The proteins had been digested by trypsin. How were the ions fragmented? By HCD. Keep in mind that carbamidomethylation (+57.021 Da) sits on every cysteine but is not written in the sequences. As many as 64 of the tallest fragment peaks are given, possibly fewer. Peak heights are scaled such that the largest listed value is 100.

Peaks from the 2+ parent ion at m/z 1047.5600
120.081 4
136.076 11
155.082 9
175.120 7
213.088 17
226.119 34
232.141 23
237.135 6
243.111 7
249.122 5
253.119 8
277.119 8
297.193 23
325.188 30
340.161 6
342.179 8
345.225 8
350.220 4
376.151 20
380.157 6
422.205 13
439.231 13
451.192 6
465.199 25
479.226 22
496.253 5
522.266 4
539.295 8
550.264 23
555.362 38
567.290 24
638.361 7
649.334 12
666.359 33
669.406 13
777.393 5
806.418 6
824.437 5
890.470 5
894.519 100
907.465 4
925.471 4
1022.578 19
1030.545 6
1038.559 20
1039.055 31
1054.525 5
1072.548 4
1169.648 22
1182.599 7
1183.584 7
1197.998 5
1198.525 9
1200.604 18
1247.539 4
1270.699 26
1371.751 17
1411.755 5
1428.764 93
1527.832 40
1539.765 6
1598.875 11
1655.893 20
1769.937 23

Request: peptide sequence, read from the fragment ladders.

The precursor ion (m/z 1047.5600, charge 2+) has a neutral mass of 2093.105 Da.

For the y series, read from the C-terminus and start from water plus a proton (19.018):
y1 175.120: +156.102 = R
y2 232.141: +57.021 = G
y3 345.225: +113.084 = L/I
y5 555.362: +210.137 = possibly L/I + P
y6 669.406: +114.044 = N
y8 894.519: +225.113 = possibly P + Q
y9 1022.578: +128.059 = Q
y10 1169.648: +147.070 = F
y11 1270.699: +101.051 = T
y12 1371.751: +101.052 = T
y13 1428.764: +57.013 = G
y14 1527.832: +99.068 = V
y15 1598.875: +71.043 = A
y16 1655.893: +57.018 = G
y17 1769.937: +114.044 = N
MH+ exceeds the last y ion by 324.18, corresponding to an unassigned stretch

The b series is read from the N-terminus and starts from a proton (1.007):
b2 155.082: +154.075 = possibly G + P
b3 226.119: +71.037 = A
b4 325.188: +99.069 = V
b5 439.231: +114.043 = N
b6 496.253: +57.022 = G
b7 567.290: +71.037 = A
b8 666.359: +99.069 = V
b10 824.437: +158.078 = possibly A + S, or G + T
b11 925.471: +101.034 = T
b12 1072.548: +147.077 = F
b13 1200.604: +128.056 = Q
b? 1539.765: +339.161 = an unassigned stretch

Combined: [154.075 Da]AVNGAVGTTFQ[225.113 Da]N[210.137 Da]LGR. These steps give only the mass of each gap. L stands for leucine or isoleucine, which have the same mass.

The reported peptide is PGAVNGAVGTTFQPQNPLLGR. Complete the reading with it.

Gap 154.075 -> PG (154.074)
Gap 225.113 -> PQ (225.111)
Gap 210.137 -> PL (210.137)
Calculated mass 2093.102 Da; observed 2093.105 Da.

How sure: 99%
Explained peaks: y8 (894.519) | y13 (1428.764) | y14 (1527.832) | y5 (555.362) | b3 (226.119) | b8 (666.359) | precursor-17^2 (1039.055) | b4 (325.188) | y11 (1270.699) | b7 (567.290) | y17 (1769.937) | a4 (297.193) | b7-17 (550.264) | y2 (232.141) | y10 (1169.648) | b6-17 (479.226) | y16 (1655.893) | precursor-18^2 (1038.559) | y9 (1022.578) | b13 (1200.604) | y12 (1371.751) | y6 (669.406) | b5 (439.231) | b5-17 (422.205) | b8-17 (649.334) | y15 (1598.875) | b2 (155.082) | y3 (345.225) | int(GAVN) (342.179) | a7 (539.295) | b13-18 (1182.599) | b13-17 (1183.584) | y1 (175.120) | a8 (638.361) | int(QN) (243.111) | b16 (1539.765) | int(PQN) (340.161) | b10-18 (806.418) | b6 (496.253) | b10 (824.437) | int(TF) (249.122) | b12-18 (1054.525) | b11-18 (907.465) | b12 (1072.548) | b11 (925.471) | F immonium (120.081)